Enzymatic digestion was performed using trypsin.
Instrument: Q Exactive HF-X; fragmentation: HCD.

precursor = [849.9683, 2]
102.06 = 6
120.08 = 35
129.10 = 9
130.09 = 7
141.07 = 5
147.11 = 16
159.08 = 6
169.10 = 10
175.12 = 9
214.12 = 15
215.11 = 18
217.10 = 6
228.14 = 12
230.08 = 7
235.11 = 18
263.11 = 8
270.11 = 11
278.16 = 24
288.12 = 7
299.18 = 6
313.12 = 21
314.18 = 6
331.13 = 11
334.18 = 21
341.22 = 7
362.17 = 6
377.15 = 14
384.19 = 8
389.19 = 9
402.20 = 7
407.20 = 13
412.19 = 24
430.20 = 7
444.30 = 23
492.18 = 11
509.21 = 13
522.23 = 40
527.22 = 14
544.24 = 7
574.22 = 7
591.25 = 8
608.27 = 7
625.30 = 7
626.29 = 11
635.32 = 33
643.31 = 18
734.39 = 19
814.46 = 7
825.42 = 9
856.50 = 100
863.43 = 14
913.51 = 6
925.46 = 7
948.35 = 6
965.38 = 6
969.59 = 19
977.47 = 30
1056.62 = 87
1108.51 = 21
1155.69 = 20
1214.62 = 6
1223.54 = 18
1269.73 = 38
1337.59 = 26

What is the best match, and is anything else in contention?
N(deam)GGTVNVSLPSIDGIVR (confidence 0.98)

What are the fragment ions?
{"int(GT-H2O)": 141.07, "int(GT)": 159.08, "y1": 175.12, "int(VN)": 214.12, "b3": 230.08, "b4-H2O": 313.12, "b4": 331.13, "a5": 402.20, "b5-H2O": 412.19, "b5": 430.20, "y4": 444.30, "b6-NH3": 527.22, "b6": 544.24, "b7-H2O": 625.30, "b7-NH3": 626.29, "b7": 643.31, "b9-H2O": 825.42, "y8": 856.50, "y9": 969.59, "y10": 1056.62, "y11": 1155.69, "y12": 1269.73}